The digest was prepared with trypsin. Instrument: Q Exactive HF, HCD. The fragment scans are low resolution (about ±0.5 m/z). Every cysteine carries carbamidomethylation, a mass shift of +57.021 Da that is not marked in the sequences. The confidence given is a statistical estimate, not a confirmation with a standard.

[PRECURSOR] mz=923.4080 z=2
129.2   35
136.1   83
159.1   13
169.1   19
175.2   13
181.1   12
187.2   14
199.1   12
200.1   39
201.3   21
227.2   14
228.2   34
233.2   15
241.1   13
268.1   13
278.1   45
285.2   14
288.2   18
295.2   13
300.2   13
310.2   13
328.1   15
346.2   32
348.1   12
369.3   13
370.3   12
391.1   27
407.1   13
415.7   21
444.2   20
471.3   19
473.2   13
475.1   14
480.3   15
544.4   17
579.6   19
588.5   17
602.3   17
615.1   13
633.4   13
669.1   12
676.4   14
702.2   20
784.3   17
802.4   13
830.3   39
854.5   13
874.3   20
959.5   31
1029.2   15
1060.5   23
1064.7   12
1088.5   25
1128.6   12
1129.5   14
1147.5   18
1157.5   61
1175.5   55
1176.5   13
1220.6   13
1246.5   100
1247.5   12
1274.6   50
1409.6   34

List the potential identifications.
* SAEREEQEESVYNLY	99%

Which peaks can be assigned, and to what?
136.1 = imm Y, 159.1 = b(2), 288.2 = b(3), 295.2 = y(2), 415.7 = b(7)^2, 444.2 = b(4), 480.3 = b(8)^2, 588.5 = b(10)^2, 702.2 = b(6), 830.3 = b(7), 959.5 = b(8), 1060.5 = a(9), 1088.5 = b(9), 1147.5 = a(10), 1157.5 = b(10)-H2O, 1175.5 = b(10), 1176.5 = b(10) 13C, 1274.6 = b(11)

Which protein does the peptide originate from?
Dystonin (DST, Q03001), residues 1054 to 1068.

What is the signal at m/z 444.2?
Peak at m/z 444.2, assigned b(4): the first 4 residues (SAER), charge 1+.

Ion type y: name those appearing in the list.
y2.

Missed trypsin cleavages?
Number missed: 1, directly after R4.